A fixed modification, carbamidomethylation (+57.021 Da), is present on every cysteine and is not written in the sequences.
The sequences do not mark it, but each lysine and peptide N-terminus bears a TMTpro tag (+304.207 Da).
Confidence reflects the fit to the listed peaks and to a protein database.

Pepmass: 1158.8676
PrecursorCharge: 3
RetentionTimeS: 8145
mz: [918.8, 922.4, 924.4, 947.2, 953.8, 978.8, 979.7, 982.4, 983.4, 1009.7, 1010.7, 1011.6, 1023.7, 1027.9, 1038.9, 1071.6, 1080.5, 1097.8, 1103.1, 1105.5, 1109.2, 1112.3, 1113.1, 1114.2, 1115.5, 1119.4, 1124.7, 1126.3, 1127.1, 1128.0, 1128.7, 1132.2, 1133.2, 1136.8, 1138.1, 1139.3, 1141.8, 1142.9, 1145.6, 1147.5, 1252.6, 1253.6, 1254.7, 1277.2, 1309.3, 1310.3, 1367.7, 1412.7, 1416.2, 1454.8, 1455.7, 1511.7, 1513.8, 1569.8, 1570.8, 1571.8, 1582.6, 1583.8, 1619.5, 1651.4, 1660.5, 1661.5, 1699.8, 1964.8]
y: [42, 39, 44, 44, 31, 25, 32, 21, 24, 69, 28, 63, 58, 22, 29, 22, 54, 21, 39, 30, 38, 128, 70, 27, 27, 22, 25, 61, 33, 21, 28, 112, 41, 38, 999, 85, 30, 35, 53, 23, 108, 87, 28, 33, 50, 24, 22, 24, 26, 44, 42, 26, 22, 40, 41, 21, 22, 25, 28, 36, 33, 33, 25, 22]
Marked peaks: {"1252.6": "y10", "1367.7": "y11 +N[Deamidated]", "1454.8": "y12 +S", "1569.8": "y13 +D", "947.2": "y16²⁺ +GHE", "924.4": "b5", "1412.7": "b9", "1112.3": "b17²⁺", "1277.2": "b20²⁺ +GCI", "1253.6": "y10 13C", "1455.7": "y12 13C", "1570.8": "y13 13C"}
Peptide: MTEEEVEM[Oxidation]LVAGHEDSN[Deamidated]GCINYEELVR
Confidence: 0.85
Alternatives: none found
Modified residues: oxidation on M8 and deamidation on N17
Chemical formula: C138[13C]7H229N35[15N]2O55S3
Monoisotopic mass: 3473.5597 Da
Mass error: +6.1 ppm
Intensity explained: 19%
Protein's organism: Homo sapiens
Neutral mass: 3473.581 Da

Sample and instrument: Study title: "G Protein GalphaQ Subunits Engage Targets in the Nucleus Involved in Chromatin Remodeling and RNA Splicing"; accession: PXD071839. Taxonomy: Homo sapiens. Sample details: strain: HEK293A; material: cells; extract: streptavidin pulldown of biotinylated proteins; multiplexed conditions: Galphaq(Q209L)-TurboID, Galphaq(wild type)-TurboID, TurboID-CaaX control. The proteins were cleaved with trypsin. Mass spectrometer: Orbitrap Fusion. Fragmentation method: CID. MS2 resolution: low (0.5 m/z tolerance).